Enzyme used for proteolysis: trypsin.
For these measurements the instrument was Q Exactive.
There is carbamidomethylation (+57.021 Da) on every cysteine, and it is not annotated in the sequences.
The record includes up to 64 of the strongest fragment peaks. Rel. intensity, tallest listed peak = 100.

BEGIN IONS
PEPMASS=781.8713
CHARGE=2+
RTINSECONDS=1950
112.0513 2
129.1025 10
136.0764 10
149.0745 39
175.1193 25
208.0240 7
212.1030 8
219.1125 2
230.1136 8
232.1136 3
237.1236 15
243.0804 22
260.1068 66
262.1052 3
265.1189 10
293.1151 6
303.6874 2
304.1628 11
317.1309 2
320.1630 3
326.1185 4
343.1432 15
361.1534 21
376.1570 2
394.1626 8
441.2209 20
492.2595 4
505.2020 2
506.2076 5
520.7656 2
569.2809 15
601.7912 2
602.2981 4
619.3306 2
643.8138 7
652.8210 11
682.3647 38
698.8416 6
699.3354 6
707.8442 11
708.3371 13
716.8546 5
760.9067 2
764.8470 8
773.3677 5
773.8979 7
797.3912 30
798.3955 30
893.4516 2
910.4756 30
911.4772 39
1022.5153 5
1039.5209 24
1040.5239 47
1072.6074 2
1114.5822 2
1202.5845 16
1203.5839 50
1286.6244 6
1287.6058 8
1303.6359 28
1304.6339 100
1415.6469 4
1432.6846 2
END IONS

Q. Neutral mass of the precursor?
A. Computed: 1561.728 Da. Method: (m/z − 1.00728) × 2.

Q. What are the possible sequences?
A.
* MQTYELDLQHER: 0.99

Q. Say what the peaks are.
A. 136.0764 (Y immonium); 175.1193 (y1); 212.1030 (int(QT-H2O)); 230.1136 (int(QT)); 232.1136 (a2); 237.1236 (int(TY-CO)); 243.0804 (b2-NH3); 260.1068 (b2); 265.1189 (int(TY)); 293.1151 (int(YE)); 304.1628 (y2); 343.1432 (b3-H2O); 361.1534 (b3); 394.1626 (int(TYE)); 441.2209 (y3); 506.2076 (b4-H2O); 569.2809 (y4); 601.7912 (y9 2+); 682.3647 (y5); 797.3912 (y6); 798.3955 (y6 iso1); 893.4516 (y7-NH3); 910.4756 (y7); 1039.5209 (y8); 1202.5845 (y9); 1303.6359 (y10)

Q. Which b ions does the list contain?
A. b2 and b3.

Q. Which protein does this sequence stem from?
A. Succinate dehydrogenase iron-sulfur subunit (sdhB, A0A108MC70, Burkholderia ubonensis), residues 21 to 32.

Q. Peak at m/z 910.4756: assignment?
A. m/z 910.4756 represents y7, namely the last 7 residues (LDLQHER), charge 1+.